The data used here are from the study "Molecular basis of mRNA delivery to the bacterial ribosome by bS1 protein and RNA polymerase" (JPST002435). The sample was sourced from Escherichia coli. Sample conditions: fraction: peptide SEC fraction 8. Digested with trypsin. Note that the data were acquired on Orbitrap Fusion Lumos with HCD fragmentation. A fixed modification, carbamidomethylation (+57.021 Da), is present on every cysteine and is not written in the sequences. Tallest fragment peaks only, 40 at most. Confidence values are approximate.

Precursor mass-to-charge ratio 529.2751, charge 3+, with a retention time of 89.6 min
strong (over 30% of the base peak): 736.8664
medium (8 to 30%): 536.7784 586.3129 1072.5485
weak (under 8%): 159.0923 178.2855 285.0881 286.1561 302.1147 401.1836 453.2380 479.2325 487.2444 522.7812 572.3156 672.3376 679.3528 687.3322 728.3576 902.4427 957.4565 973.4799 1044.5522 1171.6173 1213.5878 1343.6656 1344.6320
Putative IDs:
  LQ(+0.98)GVDSVMTPPERR	40%
  LQ(+0.98)GDVSVMTPPERR	10%
These differ by one swap of neighbours.
Identified fragments for the leading candidate: 536.78 = y9²⁺, 672.34 = y12²⁺, 1072.55 = y9, 1343.67 = y12